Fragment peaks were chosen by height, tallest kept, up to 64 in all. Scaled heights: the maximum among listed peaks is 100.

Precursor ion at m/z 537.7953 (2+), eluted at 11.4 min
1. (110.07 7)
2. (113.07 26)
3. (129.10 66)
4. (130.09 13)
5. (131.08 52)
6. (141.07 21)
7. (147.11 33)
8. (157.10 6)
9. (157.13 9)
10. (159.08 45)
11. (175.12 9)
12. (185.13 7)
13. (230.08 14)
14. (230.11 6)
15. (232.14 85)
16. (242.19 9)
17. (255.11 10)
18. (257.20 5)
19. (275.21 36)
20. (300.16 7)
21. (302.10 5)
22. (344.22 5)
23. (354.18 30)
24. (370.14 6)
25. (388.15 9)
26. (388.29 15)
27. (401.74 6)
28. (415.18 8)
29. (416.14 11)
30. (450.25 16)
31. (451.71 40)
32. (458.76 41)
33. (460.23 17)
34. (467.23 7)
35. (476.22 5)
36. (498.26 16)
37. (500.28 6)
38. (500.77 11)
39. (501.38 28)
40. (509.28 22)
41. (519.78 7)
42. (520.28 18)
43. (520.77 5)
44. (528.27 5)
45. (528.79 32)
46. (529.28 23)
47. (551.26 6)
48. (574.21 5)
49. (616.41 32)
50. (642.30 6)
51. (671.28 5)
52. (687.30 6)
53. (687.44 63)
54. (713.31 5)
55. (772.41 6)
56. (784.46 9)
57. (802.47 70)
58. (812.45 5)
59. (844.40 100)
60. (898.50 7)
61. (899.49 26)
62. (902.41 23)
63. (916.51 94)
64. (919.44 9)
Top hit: GTNDADLLKK (99%)
Chemical formula: C45H79N13O17 | Calculated monoisotopic mass: 1073.5717 Da | Bonds covered: 9 of 9 | From protein: Outer membrane porin (DVU_0797, Q72DY2) | Neutral mass: 1073.576 Da | Residues the ladder does not order: none
Peak assignments: 916.51 y(8) | 802.47 y(7) | 129.10 y(1)-H2O | 687.44 y(6) | 131.08 a(2) | 159.08 b(2) | 458.76 y(8)²⁺ | 275.21 y(2) | 147.11 y(1) | 616.41 y(5) | 528.79 p-H2O²⁺ | 501.38 y(4) | 899.49 y(8)-NH3 | 529.28 p-NH3²⁺ | 509.28 y(9)²⁺ | 141.07 b(2)-H2O | 450.25 y(8)-NH3²⁺ | 388.29 y(3) | 230.08 ND internal | 130.09 y(1)-NH3 | 500.77 y(9)-NH3²⁺ | 416.14 NDAD internal | 255.11 b(3)-H2O | 242.19 LK internal | 388.15 b(4) | 784.46 y(7)-H2O | 415.18 DADL internal | 898.50 y(8)-H2O | 300.16 ADL internal | 370.14 b(4)-H2O | 500.28 y(9)-H2O²⁺ | 687.30 b(7) | 401.74 y(7)²⁺ | 574.21 b(6) | 344.22 y(6)²⁺ | 257.20 y(2)-H2O | 302.10 DAD internal

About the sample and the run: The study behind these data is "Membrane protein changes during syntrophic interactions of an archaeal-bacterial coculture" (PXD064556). Species listed for the study: Nitratidesulfovibrio vulgaris str. Hildenborough and Methanococcus maripaludis S2. Digestion of the proteins employed trypsin. Fragmentation was carried out by HCD, with Orbitrap Exploris 480 as the instrument.